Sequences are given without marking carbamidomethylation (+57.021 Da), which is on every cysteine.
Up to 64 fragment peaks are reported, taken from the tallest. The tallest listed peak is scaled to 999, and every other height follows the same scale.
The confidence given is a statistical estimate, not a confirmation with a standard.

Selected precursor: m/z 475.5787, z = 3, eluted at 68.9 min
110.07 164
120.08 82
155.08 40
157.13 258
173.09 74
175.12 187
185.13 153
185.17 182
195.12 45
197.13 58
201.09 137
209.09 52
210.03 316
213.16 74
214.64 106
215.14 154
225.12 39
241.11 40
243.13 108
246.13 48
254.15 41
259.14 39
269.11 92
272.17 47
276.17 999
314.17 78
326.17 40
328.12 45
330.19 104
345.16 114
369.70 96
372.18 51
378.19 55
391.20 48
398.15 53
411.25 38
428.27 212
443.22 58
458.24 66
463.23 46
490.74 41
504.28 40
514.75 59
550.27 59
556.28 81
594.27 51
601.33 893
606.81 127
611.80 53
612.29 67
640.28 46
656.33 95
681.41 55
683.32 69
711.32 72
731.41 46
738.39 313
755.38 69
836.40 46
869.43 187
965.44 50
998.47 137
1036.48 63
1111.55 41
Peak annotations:
y1 175.12
y2 276.17
y3 391.20
y4 504.28
y5 601.33
y6 738.39
y6(2+) 369.70
y7 869.43
y8 998.47
y9 1111.55
y9(2+) 556.28
y11(2+) 656.33
b2 185.13
b3 314.17
y2-NH3 259.14
y8-H2O(2+) 490.74
y10-H2O(2+) 611.80
y10-NH3(2+) 612.29
a2 157.13
int. AE-CO 173.09
int. AE 201.09
int. EL-CO 215.14
int. EL-H2O 225.12
int. MH-CO 241.11
int. EL 243.13
int. MH 269.11
int. PLD 326.17
int. ELE 372.18
int. EMH 398.15
int. AELE 443.22
int. HPLD 463.23
Imm-H 110.07
Call: IAELEMHPLDTR
Estimated probability: 99%
Formula: C61H101N17O20S
Mass error: +0.9 ppm
Bond coverage: 11 of 11
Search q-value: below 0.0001
Protein: Probable succinate dehydrogenase [iron-sulfur subunit] (Succinic dehydrogenase) (Rv0247c, O53669)
Location: 176-187
Protein's organism: Mycobacterium tuberculosis
Observed mass: 1423.714 Da

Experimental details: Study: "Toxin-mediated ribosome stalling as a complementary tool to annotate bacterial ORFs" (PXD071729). The sample comes from Mycobacterium tuberculosis H37Rv. enzyme=trypsin. The measurements were made on Orbitrap Eclipse.